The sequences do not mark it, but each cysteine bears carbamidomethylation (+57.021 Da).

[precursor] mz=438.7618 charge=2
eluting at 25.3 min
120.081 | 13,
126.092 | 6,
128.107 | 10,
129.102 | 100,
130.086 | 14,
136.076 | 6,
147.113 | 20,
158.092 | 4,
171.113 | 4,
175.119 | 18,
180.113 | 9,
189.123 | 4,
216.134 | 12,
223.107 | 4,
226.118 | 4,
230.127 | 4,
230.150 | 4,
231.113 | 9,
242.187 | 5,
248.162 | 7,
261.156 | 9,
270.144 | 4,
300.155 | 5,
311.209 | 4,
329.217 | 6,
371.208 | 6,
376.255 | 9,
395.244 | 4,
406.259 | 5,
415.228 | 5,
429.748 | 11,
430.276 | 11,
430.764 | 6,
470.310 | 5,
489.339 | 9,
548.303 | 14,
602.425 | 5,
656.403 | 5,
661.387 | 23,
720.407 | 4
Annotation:
y1	147.113
y2	261.156
y5	548.303
y6	661.387
y7^2+	395.244
b2	216.134
b3	329.217
y1-18	129.102
y1-17	130.086
b3-18	311.209
Call: SKLSSLNK 99%
PTMs: none | Chemical formula: C37H69N11O13 | Calculated monoisotopic mass: 875.5076 Da | Error: +1.6 ppm | Intensity explained: 51% | Cleavages seen: 5 of 7 | Observed mass: 875.509 Da

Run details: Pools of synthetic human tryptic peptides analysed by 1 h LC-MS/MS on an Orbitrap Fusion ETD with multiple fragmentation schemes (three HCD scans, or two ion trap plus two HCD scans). Experimental condition: run type: standard. MS/MS fragmentation: HCD. The sample consists of synthetic peptides.